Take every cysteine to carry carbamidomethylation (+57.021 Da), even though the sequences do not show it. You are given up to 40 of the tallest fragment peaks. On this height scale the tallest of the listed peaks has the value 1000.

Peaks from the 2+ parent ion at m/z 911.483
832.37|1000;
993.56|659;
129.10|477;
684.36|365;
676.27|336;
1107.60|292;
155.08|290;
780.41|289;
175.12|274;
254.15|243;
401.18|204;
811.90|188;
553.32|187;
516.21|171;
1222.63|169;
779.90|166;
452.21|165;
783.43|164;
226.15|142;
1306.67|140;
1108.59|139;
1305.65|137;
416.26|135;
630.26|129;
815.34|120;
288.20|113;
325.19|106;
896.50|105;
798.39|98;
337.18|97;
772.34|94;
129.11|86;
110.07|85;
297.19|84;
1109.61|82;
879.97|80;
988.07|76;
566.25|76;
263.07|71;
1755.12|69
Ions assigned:
175.12  y1
288.20  y2
416.26  y3
553.32  y4
684.36  y5
783.43  y6
896.50  y7
993.56  y8
1107.60  y9
1222.63  y10
811.90  y14 2+
297.19  b3
779.90  y14-CH4SO 2+
337.18  b4-NH3
254.15  int PGV
325.19  int NPL
401.18  int PGVM(+15.99)
516.21  int PGVM(+15.99)D
110.07  H immonium
Proposed peptides:
#1 KAPGVM(+15.99)DNPLVMHQLR: fairly confident, 90%
Intensity explained: 48%
Backbone bonds with an ion: 12 of 15

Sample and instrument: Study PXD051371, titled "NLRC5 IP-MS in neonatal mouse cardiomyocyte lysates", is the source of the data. The specimen is from Mus musculus. The sample was digested using trypsin. Instrument: Q Exactive HF, HCD.